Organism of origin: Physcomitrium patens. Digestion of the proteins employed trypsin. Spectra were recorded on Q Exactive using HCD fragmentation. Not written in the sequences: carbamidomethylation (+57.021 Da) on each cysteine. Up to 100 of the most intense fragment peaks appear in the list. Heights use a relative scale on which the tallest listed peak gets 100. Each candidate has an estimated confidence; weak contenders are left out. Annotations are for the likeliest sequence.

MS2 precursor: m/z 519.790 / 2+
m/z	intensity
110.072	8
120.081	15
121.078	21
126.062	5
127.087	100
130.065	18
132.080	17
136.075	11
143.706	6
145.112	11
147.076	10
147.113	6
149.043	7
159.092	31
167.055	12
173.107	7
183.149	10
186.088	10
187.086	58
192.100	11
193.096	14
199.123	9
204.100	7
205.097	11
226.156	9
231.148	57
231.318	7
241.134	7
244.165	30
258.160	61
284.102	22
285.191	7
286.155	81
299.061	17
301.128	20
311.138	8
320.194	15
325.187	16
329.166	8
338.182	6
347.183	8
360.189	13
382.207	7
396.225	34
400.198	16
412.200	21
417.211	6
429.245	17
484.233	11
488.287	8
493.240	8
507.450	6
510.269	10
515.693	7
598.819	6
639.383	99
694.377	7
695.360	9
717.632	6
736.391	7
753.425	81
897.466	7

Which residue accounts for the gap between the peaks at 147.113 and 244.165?
The observed gap, 97.052, agrees with the residue mass of proline (P), 97.053.

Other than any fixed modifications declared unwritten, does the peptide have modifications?
No, none to report.

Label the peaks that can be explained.
147.113: y1+, 159.092: imm. W, 226.156: y2-H2O+, 244.165: y2+, 258.160: a2+, 286.155: b2+, 320.194: y6++, 325.187: internal-NPI, 382.207: internal-NPIG, 396.225: internal-PIGQ, 400.198: b3+, 429.245: y4+, 639.383: y6+, 736.391: y7-NH3+, 753.425: y7+

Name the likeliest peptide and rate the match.
VWNPIGQPK
Confidence: confident, 98%